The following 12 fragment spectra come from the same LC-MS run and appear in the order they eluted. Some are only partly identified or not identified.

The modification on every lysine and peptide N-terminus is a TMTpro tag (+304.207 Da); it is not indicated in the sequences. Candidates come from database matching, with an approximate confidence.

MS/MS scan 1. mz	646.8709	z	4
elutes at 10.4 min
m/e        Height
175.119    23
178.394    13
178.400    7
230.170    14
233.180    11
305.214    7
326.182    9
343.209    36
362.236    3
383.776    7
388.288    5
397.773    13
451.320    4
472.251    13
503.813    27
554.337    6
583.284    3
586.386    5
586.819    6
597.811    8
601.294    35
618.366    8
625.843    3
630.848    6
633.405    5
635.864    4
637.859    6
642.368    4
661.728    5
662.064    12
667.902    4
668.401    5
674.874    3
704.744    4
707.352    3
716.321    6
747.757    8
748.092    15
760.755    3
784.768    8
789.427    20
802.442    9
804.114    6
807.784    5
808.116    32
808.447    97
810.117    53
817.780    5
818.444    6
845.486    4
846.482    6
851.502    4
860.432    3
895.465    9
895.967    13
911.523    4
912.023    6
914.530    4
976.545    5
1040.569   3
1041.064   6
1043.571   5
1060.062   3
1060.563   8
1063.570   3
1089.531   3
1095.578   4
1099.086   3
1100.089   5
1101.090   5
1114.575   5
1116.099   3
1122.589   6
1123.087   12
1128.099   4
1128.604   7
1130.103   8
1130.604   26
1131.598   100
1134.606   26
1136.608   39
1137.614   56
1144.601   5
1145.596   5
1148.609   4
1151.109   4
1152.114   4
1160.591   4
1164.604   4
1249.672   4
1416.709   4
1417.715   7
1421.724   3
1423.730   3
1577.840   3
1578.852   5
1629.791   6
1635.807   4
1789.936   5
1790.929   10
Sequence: GKPDTQVTKDEEPAR isolated at M+1, near certain, 99%
Calculated monoisotopic mass: 2582.4486 Da; Backbone bonds with an ion: 11 of 14
Annotation: 175.119 = y1+ | 305.214 = tag ion | 326.182 = y3-NH3+ | 343.209 = y3+ | 362.236 = b1+ | 397.773 = b2++ | 472.251 = y4+ | 503.813 = b4++ | 554.337 = b5++ | 583.284 = y5-H2O+ | 601.294 = y5+ | 618.366 = b6++ | 642.368 = prec-NH3++++ | 661.728 = b10+++ | 662.064 = b10+++ 13C | 667.902 = b7++ | 668.401 = b7++ 13C | 674.874 = y9++ | 704.744 = b11+++ | 716.321 = y6+ | 747.757 = b12+++ | 748.092 = b12+++ 13C | 789.427 = y11++ | 895.465 = y13++ | 895.967 = y13++ 13C | 1130.604 = y7-H2O+ | 1131.598 = y7-NH3+ | 1249.672 = y8+ | 1577.840 = y11+ | 1578.852 = y11+ 13C | 1789.936 = y13+ | 1790.929 = y13+ 13C

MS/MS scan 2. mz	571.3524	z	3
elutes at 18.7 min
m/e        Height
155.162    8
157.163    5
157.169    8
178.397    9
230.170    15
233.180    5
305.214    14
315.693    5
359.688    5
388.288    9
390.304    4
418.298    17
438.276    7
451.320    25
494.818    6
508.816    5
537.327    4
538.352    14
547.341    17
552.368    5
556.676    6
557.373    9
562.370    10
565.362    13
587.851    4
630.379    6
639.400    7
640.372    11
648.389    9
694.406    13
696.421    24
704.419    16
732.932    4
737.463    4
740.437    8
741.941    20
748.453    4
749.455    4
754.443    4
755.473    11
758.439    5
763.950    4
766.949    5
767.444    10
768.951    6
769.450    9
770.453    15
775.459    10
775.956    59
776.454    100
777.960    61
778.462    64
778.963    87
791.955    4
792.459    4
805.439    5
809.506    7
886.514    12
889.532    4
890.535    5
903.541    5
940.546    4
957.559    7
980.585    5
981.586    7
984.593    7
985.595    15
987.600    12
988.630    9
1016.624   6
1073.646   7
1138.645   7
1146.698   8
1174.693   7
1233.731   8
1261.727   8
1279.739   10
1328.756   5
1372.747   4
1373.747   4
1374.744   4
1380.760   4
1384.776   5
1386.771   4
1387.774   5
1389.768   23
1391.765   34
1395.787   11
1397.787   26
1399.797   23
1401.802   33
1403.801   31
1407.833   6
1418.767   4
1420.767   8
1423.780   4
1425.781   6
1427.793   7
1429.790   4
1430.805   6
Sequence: IRPTMIGTSK, near certain, 99%
Calculated monoisotopic mass: 1711.0312 Da; Backbone bonds with an ion: 8 of 9
Annotation: 305.214 = tag ion | 390.304 = a1+ | 418.298 = b1+ | 451.320 = y1+ | 508.816 = b6++ | 537.327 = b7++ | 538.352 = y2+ | 557.373 = b2-NH3+ | 587.851 = b8++ | 639.400 = y3+ | 696.421 = y4+ | 755.473 = b4-NH3+ | 809.506 = y5+ | 886.514 = b5-NH3+ | 903.541 = b5+ | 940.546 = y6+ | 988.630 = a6+ | 1016.624 = b6+ | 1073.646 = b7+ | 1138.645 = y8+ | 1146.698 = a8+ | 1174.693 = b8+ | 1233.731 = a9+ | 1261.727 = b9+

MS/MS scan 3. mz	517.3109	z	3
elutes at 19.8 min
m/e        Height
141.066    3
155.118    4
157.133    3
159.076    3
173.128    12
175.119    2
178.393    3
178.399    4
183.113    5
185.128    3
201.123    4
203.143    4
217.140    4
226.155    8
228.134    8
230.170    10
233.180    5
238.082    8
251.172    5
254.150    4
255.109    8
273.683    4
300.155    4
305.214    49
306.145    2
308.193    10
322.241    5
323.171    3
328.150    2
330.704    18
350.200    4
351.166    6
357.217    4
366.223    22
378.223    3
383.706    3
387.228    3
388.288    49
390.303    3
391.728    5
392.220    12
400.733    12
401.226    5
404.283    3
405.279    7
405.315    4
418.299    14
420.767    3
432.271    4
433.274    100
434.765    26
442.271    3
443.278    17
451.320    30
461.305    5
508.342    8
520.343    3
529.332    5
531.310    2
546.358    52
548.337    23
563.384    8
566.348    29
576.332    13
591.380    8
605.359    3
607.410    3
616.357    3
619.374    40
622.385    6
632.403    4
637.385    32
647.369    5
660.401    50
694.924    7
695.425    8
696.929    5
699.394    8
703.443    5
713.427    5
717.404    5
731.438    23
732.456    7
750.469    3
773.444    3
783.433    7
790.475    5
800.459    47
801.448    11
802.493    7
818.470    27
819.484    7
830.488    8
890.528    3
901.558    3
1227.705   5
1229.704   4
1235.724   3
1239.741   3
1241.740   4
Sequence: QLNAS[-18.0106]LADK, likely, 80% / QLNASLAD[-18.0106]K, long shot, 5%
Annotation, assuming the first: 141.066 = int. AS[-18.0106] | 155.118 = int. S[-18.0106]L-CO | 157.133 = int. LA-CO | 183.113 = int. S[-18.0106]L | 185.128 = int. LA | 228.134 = int. LN | 254.150 = int. AS[-18.0106]L | 255.109 = int. NAS[-18.0106] | 300.155 = int. LAD | 305.214 = tag ion | 405.279 = a1+ | 433.274 = b1+ | 451.320 = y1+ | 529.332 = b2-NH3+ | 546.358 = b2+ | 548.337 = y2-H2O+ | 566.348 = y2+ | 619.374 = y3-H2O+ | 632.403 = a3+ | 637.385 = y3+ | 660.401 = b3+ | 703.443 = a4+ | 713.427 = b4-H2O+ | 731.438 = b4+ | 732.456 = y4-H2O+ | 750.469 = y4+ | 783.433 = b5-NH3+ | 800.459 = b5+ | 819.484 = y5+ | 890.528 = y6+

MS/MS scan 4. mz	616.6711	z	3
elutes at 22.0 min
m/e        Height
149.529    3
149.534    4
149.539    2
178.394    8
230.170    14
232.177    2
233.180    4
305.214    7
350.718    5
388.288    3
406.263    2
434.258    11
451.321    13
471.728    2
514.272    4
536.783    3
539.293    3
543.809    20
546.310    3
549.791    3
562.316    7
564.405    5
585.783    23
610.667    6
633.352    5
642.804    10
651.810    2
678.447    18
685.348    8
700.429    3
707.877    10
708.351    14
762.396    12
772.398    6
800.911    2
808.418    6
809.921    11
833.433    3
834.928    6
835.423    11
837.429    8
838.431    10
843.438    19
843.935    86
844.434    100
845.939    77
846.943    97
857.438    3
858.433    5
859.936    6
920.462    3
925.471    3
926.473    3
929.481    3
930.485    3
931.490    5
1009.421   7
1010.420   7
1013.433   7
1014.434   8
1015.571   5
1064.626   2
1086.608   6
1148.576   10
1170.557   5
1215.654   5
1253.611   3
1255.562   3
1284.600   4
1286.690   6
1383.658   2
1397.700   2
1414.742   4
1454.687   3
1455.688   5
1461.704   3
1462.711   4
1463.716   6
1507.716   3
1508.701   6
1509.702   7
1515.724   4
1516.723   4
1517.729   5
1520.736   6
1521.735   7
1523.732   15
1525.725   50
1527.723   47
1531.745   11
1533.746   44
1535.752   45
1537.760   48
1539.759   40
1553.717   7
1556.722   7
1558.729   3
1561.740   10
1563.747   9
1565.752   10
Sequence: EQAEASIDNLK and a sodium ion in place of a proton (+21.982 Da), position not fixed by the fragments, toss-up, 40%
Annotation: 305.214 = tag ion | 406.263 = a1+ | 434.258 = b1+ | 451.321 = y1+ | 543.809 = y7++ | 562.316 = b2+ | 564.405 = y2+ | 610.667 = prec-H2O+++ | 633.352 = b3+ | 678.447 = y3+ | 707.877 = y10++ | 762.396 = b4+ | 833.433 = b5+ | 920.462 = b6+ | 1015.571 = y6+ | 1086.608 = y7+ | 1170.557 = b8+ | 1215.654 = y8+ | 1284.600 = b9+ | 1286.690 = y9+ | 1414.742 = y10+

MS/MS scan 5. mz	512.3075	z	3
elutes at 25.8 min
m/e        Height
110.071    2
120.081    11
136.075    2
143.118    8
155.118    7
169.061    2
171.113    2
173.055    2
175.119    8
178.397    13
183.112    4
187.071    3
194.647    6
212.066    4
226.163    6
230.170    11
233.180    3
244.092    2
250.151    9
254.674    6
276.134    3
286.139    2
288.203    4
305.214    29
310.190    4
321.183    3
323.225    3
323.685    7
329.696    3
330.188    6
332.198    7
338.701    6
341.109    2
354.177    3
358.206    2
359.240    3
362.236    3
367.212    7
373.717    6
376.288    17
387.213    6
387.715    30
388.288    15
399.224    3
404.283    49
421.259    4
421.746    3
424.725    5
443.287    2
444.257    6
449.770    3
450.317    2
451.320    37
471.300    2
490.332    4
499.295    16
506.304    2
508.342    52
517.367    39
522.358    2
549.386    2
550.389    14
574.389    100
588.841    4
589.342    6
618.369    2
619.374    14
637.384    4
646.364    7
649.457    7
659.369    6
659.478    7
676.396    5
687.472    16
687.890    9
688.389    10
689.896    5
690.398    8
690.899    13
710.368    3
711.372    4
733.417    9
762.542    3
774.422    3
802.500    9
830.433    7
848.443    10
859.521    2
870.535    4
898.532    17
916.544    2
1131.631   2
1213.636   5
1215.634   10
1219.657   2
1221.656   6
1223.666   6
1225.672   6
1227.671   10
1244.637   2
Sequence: VLGIDGGE[-18.0106]GK, toss-up, 45%
Annotation: 143.118 = int. LG-CO | 169.061 = int. GE[-18.0106] | 171.113 = int. LG | 173.055 = int. DG | 226.163 = y1++ | 254.674 = y2++ | 286.139 = int. GID | 305.214 = tag ion | 310.190 = y3++ | 321.183 = y7+++ | 329.696 = y4-H2O++ | 330.188 = y4-NH3++ | 338.701 = y4++ | 341.109 = int. DGGE[-18.0106] | 358.206 = y5-H2O++ | 367.212 = y5++ | 376.288 = a1+ | 399.224 = int. LGID | 404.283 = b1+ | 424.725 = y6++ | 451.320 = y1+ | 490.332 = y2-H2O+ | 506.304 = prec-H2O+++ | 508.342 = y2+ | 517.367 = b2+ | 574.389 = b3+ | 619.374 = y3+ | 659.369 = y4-NH3+ | 659.478 = a4+ | 676.396 = y4+ | 687.472 = b4+ | 733.417 = y5+ | 802.500 = b5+ | 830.433 = y6-H2O+ | 848.443 = y6+ | 859.521 = b6+ | 898.532 = b7-H2O+ | 916.544 = b7+ | 1131.631 = y9+

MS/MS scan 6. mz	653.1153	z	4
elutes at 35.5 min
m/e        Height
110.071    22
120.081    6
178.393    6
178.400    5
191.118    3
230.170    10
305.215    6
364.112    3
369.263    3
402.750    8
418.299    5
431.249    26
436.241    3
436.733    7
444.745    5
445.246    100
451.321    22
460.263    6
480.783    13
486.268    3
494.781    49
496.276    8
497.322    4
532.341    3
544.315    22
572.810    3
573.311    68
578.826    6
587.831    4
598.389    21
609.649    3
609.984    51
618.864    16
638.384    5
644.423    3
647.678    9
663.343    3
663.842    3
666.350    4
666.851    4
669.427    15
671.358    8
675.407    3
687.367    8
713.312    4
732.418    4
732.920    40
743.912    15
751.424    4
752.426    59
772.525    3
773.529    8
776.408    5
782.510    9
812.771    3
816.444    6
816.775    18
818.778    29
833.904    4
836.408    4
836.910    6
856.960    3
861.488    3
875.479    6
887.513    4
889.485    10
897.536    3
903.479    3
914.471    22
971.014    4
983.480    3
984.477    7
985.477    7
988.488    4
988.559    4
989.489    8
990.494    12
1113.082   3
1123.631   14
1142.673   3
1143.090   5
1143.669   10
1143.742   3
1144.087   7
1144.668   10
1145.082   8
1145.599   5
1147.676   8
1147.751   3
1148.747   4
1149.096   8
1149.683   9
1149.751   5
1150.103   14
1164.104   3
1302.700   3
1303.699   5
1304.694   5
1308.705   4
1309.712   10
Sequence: KQQQDLDPEDIAFK plus a sodium ion in place of a proton (+21.982 Da), site not determined, very likely, 90%
Annotation: 120.081 = imm. F | 305.215 = tag ion | 364.112 = int. DPE[+21.9819] | 369.263 = b1++ | 451.321 = y1+ | 497.322 = b3++ | 573.311 = y7++ | 598.389 = y2+ | 618.864 = b5++ | 669.427 = y3+ | 675.407 = b6++ | 687.367 = y9++ | 732.920 = b7++ | 782.510 = y4+ | 856.960 = b9++ | 897.536 = y5+ | 914.471 = b10++ | 971.014 = b11++

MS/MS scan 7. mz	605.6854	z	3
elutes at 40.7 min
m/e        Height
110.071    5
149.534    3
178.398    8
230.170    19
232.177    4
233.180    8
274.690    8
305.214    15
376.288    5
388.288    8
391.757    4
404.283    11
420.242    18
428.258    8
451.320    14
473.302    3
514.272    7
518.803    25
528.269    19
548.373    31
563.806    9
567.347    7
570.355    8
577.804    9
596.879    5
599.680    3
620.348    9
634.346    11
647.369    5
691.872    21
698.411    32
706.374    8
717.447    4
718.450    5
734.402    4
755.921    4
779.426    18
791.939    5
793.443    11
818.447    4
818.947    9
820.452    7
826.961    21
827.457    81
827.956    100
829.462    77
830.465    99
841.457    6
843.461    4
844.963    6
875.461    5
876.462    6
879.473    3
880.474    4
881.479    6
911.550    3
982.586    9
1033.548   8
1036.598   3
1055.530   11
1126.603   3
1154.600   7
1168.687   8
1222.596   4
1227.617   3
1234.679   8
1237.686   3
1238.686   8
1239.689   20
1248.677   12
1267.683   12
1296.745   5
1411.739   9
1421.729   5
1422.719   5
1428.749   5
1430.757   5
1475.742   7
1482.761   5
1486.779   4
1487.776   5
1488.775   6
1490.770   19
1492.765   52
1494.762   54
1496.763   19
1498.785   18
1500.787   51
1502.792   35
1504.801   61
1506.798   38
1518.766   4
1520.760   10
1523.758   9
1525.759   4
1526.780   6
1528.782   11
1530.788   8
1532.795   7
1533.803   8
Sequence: DVQSVAEVLPK + a sodium ion in place of a proton (+21.982 Da) (site open), toss-up, 40%
Annotation: 274.690 = y2++ | 305.214 = tag ion | 420.242 = b1+ | 451.320 = y1+ | 548.373 = y2+ | 599.680 = prec-H2O+++ | 647.369 = b3+ | 698.411 = y10++ | 734.402 = b4+ | 911.550 = y5+ | 982.586 = y6+ | 1055.530 = b7+ | 1126.603 = a8+ | 1154.600 = b8+ | 1168.687 = y8+ | 1239.689 = a9+ | 1267.683 = b9+ | 1296.745 = y9+

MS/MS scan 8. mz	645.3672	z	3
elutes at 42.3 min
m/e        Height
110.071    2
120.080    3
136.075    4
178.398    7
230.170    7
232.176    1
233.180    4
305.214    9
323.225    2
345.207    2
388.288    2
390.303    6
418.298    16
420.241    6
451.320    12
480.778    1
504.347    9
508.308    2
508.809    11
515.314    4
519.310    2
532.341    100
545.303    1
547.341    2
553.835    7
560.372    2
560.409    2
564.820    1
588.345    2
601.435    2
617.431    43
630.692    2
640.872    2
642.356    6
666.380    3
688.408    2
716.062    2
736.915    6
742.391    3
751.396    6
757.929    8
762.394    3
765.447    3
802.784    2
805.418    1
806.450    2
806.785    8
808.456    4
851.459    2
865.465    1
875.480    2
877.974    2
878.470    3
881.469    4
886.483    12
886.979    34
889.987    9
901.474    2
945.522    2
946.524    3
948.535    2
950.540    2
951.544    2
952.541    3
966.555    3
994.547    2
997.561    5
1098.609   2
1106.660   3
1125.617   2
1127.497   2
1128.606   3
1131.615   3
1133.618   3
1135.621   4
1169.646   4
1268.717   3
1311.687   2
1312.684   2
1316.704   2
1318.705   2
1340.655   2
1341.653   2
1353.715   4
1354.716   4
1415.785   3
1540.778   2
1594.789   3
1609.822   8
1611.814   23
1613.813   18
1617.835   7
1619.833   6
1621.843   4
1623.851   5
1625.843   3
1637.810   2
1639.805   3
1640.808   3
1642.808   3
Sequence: DVFVATPINAEK plus a sodium ion in place of a proton (+21.982 Da), site not determined, toss-up, 40%
Annotation: 120.080 = imm. F | 305.214 = tag ion | 420.241 = b1+ | 451.320 = y1+ | 519.310 = b2+ | 666.380 = b3+ | 757.929 = y11++ | 765.447 = b4+ | 997.561 = y6+ | 1098.609 = y7+ | 1169.646 = y8+ | 1268.717 = y9+ | 1415.785 = y10+

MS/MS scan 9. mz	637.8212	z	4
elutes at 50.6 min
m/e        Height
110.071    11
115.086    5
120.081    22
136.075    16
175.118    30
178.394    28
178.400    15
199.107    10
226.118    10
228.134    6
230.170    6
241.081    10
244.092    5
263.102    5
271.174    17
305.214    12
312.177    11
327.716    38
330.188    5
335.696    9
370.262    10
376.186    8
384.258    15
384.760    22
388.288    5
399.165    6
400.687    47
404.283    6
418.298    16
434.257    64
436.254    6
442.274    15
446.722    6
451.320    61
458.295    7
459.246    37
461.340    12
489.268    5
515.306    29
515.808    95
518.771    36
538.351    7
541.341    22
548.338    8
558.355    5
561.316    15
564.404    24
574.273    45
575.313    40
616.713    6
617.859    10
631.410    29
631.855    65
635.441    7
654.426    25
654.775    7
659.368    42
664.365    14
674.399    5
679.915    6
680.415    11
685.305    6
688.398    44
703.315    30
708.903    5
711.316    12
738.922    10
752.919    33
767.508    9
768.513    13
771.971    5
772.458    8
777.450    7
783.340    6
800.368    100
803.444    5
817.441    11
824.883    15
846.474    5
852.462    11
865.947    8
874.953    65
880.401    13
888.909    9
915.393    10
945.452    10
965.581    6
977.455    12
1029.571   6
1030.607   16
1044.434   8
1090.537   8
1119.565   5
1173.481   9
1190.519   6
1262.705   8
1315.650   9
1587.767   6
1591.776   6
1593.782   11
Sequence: EPQLQNLLIEEDPEDFHR plus a sodium ion in place of a proton (+21.982 Da), site not determined, very likely, 90%
Annotation: 110.071 = imm. H | 120.081 = imm. F | 175.118 = y1+ | 305.214 = tag ion | 312.177 = y2+ | 400.687 = y6++ | 434.257 = b1+ | 459.246 = y3+ | 574.273 = y4+ | 654.775 = y10++ | 659.368 = b3+ | 685.305 = y5-H2O+ | 703.315 = y5+ | 711.316 = y11++ | 772.458 = b4+ | 783.340 = y6-NH3+ | 800.368 = y6+ | 824.883 = y13++ | 880.401 = y14-NH3++ | 888.909 = y14++ | 915.393 = y7+ | 945.452 = y15++ | 1044.434 = y8+

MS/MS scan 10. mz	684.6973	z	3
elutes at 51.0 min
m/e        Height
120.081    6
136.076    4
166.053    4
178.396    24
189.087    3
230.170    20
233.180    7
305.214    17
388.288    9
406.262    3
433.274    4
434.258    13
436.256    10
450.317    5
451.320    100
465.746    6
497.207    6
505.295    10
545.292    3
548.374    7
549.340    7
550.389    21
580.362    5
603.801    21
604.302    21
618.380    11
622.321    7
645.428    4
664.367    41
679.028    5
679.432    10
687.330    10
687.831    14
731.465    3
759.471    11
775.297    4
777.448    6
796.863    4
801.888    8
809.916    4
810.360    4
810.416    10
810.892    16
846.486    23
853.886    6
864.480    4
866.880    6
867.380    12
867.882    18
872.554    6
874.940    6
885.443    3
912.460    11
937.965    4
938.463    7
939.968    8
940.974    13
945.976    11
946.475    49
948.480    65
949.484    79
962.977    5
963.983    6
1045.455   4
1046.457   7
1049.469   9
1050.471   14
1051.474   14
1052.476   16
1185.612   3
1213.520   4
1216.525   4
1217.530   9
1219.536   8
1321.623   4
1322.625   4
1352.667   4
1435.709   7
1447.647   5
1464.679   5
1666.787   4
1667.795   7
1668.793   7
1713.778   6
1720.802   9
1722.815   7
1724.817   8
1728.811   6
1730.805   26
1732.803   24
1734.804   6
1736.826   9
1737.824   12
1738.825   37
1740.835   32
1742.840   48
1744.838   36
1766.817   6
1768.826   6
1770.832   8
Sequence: EAILDFENDVEK plus a sodium ion in place of a proton (+21.982 Da), site not determined, very likely, 90%
Annotation: 120.081 = imm. F | 305.214 = tag ion | 406.262 = a1+ | 434.258 = b1+ | 451.320 = y1+ | 465.746 = y5++ | 505.295 = b2+ | 580.362 = y2+ | 603.801 = y7++ | 604.302 = y7++ 13C | 618.380 = b3+ | 679.028 = prec-NH3+++ | 679.432 = y3+ | 731.465 = b4+ | 809.916 = y11++ | 846.486 = b5+ | 1321.623 = y8+ | 1322.625 = y8+ 13C

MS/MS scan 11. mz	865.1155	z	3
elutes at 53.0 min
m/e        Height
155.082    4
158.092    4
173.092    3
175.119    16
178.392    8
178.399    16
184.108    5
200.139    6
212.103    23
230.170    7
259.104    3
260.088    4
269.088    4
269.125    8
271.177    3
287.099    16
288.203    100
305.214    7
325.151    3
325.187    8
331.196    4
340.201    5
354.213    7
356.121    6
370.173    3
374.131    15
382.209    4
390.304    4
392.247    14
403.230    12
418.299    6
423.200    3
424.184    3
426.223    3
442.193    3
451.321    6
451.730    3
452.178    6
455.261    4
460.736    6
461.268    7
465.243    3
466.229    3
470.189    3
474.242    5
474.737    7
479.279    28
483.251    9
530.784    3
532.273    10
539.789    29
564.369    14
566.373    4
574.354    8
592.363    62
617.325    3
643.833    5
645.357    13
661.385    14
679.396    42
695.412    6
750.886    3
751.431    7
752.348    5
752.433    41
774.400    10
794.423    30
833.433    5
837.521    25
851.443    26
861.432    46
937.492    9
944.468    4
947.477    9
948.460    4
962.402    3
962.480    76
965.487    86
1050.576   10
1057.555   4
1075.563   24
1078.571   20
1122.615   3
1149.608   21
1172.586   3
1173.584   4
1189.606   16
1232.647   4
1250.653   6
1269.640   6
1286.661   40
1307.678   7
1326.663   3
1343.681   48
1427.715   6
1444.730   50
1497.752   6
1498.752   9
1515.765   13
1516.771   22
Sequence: SSISN[+0.9840]GNLATGPNLTSEIEDLR, near certain, 99%
Calculated monoisotopic mass: 2592.3203 Da; Backbone bonds with an ion: 21 of 21
Annotation: 155.082 = int. GP | 158.092 = y1-NH3+ | 173.092 = int. AT | 175.119 = y1+ | 184.108 = int. PN-CO | 212.103 = int. PN | 260.088 = int. SN[+0.9840]G | 269.125 = int. GPN | 271.177 = y2-NH3+ | 287.099 = int. N[+0.9840]GN | 288.203 = y2+ | 305.214 = tag ion | 325.187 = int. PNL | 370.173 = int. TGPN | 374.131 = int. SN[+0.9840]GN | 382.209 = int. GPNL | 392.247 = b1+ | 403.230 = y3+ | 461.268 = b2-H2O+ | 479.279 = b2+ | 532.273 = y4+ | 564.369 = a3+ | 574.354 = b3-H2O+ | 592.363 = b3+ | 643.833 = y11++ | 645.357 = y5+ | 661.385 = b4-H2O+ | 679.396 = b4+ | 774.400 = y6+ | 794.423 = b5+ | 833.433 = b6-H2O+ | 851.443 = b6+ | 861.432 = y7+ | 937.492 = a7+ | 944.468 = y8-H2O+ | 947.477 = b7-H2O+ | 948.460 = b7-NH3+ | 962.480 = y8+ | 965.487 = b7+ | 1050.576 = a8+ | 1057.555 = y9-H2O+ | 1075.563 = y9+ | 1078.571 = b8+ | 1149.608 = b9+ | 1172.586 = y10-NH3+ | 1173.584 = y10-NH3+ 13C | 1189.606 = y10+ | 1232.647 = b10-H2O+ | 1250.653 = b10+ | 1269.640 = y11-NH3+ | 1286.661 = y11+ | 1307.678 = b11+ | 1326.663 = y12-NH3+ | 1343.681 = y12+ | 1427.715 = y13-NH3+ | 1444.730 = y13+ | 1497.752 = y14-H2O+ | 1498.752 = y14-NH3+ | 1515.765 = y14+ | 1516.771 = y14+ 13C

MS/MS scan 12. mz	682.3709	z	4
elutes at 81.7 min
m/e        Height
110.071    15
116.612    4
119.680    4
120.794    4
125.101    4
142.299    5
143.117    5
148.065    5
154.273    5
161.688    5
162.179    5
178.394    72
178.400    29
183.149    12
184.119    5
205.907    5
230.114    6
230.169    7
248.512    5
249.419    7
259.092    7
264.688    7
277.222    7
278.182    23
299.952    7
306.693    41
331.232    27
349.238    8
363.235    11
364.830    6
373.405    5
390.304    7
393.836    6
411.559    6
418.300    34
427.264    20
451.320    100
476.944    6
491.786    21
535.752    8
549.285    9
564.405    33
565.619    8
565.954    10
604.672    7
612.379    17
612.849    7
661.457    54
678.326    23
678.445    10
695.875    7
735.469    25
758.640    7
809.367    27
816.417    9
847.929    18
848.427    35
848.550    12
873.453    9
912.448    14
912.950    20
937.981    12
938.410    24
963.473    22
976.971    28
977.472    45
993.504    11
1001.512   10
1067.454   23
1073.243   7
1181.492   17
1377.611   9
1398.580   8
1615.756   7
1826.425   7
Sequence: LHGLQELEFWDEEIPIK + a sodium ion in place of a proton (+21.982 Da) (site open), very likely, 90%
Annotation: 110.071 = imm. H | 259.092 = int. EE | 278.182 = b2++ | 306.693 = b3++ | 331.232 = y3++ | 363.235 = b4++ | 390.304 = a1+ | 418.300 = b1+ | 427.264 = b5++ | 451.320 = y1+ | 491.786 = b6++ | 564.405 = y2+ | 612.379 = b3+ | 612.849 = b8++ | 661.457 = y3+ | 816.417 = y10++ | 847.929 = b11++ | 848.427 = b11++ 13C | 912.448 = b12++ | 912.950 = b12++ 13C | 976.971 = b13++ | 977.472 = b13++ 13C | 1001.512 = y13++

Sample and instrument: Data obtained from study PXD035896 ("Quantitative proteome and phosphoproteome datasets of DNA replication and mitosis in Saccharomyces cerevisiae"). Sample organism: Saccharomyces cerevisiae. Recorded for this sample: strain: W303; material: cells; genotype: wild type; medium: YEPD (yeast extract, peptone, glucose); method: TMT isobaric labelling. Digested with trypsin. The fragments were produced by HCD.